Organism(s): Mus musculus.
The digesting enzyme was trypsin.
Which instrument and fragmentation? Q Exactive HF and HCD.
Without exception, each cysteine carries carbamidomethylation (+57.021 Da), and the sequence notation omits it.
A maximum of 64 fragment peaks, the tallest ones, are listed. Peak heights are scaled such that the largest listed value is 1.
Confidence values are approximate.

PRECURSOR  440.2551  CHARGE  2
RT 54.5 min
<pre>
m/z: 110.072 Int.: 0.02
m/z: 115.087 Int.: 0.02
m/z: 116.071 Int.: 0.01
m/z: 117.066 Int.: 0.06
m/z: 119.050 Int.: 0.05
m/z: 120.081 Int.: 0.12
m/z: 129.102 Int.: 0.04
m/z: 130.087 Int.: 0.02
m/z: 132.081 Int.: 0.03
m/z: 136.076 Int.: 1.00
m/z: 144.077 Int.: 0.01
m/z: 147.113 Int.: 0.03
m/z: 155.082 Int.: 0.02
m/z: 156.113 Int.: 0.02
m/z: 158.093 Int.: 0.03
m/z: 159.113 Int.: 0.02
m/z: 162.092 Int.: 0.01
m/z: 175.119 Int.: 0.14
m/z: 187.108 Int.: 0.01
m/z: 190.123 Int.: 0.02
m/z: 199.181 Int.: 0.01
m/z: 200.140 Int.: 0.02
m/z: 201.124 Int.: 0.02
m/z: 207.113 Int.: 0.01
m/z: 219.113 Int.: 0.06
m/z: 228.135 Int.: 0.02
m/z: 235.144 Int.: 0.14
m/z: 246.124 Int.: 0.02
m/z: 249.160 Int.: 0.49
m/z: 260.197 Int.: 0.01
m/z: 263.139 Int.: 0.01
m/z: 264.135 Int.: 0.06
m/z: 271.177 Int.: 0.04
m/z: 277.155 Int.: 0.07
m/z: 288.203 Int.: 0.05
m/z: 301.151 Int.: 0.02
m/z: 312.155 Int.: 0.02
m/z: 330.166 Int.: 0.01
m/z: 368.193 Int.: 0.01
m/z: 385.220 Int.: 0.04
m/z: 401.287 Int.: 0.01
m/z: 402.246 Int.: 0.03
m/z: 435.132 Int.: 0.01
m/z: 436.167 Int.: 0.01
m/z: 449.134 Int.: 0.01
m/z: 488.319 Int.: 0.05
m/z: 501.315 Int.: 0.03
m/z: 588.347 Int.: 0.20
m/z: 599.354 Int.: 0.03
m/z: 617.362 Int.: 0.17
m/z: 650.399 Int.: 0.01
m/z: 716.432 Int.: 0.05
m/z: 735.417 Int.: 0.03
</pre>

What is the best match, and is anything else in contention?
{"YVESLLR": "90%"}

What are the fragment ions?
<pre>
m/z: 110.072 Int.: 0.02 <?>
m/z: 115.087 Int.: 0.02 <?>
m/z: 116.071 Int.: 0.01 <?>
m/z: 117.066 Int.: 0.06 <?>
m/z: 119.050 Int.: 0.05 <?>
m/z: 120.081 Int.: 0.12 <?>
m/z: 129.102 Int.: 0.04 <?>
m/z: 130.087 Int.: 0.02 <?>
m/z: 132.081 Int.: 0.03 <?>
m/z: 136.076 Int.: 1.00 <Y immonium>
m/z: 144.077 Int.: 0.01 <?>
m/z: 147.113 Int.: 0.03 <?>
m/z: 155.082 Int.: 0.02 <?>
m/z: 156.113 Int.: 0.02 <?>
m/z: 158.093 Int.: 0.03 <y1-NH3>
m/z: 159.113 Int.: 0.02 <?>
m/z: 162.092 Int.: 0.01 <?>
m/z: 175.119 Int.: 0.14 <y1>
m/z: 187.108 Int.: 0.01 <?>
m/z: 190.123 Int.: 0.02 <?>
m/z: 199.181 Int.: 0.01 <?>
m/z: 200.140 Int.: 0.02 <?>
m/z: 201.124 Int.: 0.02 <SL internal>
m/z: 207.113 Int.: 0.01 <?>
m/z: 219.113 Int.: 0.06 <?>
m/z: 228.135 Int.: 0.02 <?>
m/z: 235.144 Int.: 0.14 <a2>
m/z: 246.124 Int.: 0.02 <?>
m/z: 249.160 Int.: 0.49 <?>
m/z: 260.197 Int.: 0.01 <?>
m/z: 263.139 Int.: 0.01 <b2>
m/z: 264.135 Int.: 0.06 <?>
m/z: 271.177 Int.: 0.04 <y2-NH3>
m/z: 277.155 Int.: 0.07 <?>
m/z: 288.203 Int.: 0.05 <y2>
m/z: 301.151 Int.: 0.02 <?>
m/z: 312.155 Int.: 0.02 <ESL-H2O internal>
m/z: 330.166 Int.: 0.01 <ESL internal>
m/z: 368.193 Int.: 0.01 <?>
m/z: 385.220 Int.: 0.04 <?>
m/z: 401.287 Int.: 0.01 <y3>
m/z: 402.246 Int.: 0.03 <?>
m/z: 435.132 Int.: 0.01 <?>
m/z: 436.167 Int.: 0.01 <?>
m/z: 449.134 Int.: 0.01 <?>
m/z: 488.319 Int.: 0.05 <y4>
m/z: 501.315 Int.: 0.03 <?>
m/z: 588.347 Int.: 0.20 <?>
m/z: 599.354 Int.: 0.03 <y5-H2O>
m/z: 617.362 Int.: 0.17 <y5>
m/z: 650.399 Int.: 0.01 <?>
m/z: 716.432 Int.: 0.05 <y6>
m/z: 735.417 Int.: 0.03 <?>
</pre>

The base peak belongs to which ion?
m/z 136.076 represents Y immonium, namely the immonium ion of tyrosine.

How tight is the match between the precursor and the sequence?
Theoretical m/z = 440.2504, thus error = +10.8 ppm.

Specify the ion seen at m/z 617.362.
Peak at m/z 617.362, assigned y5: the last 5 residues (ESLLR), charge 1+.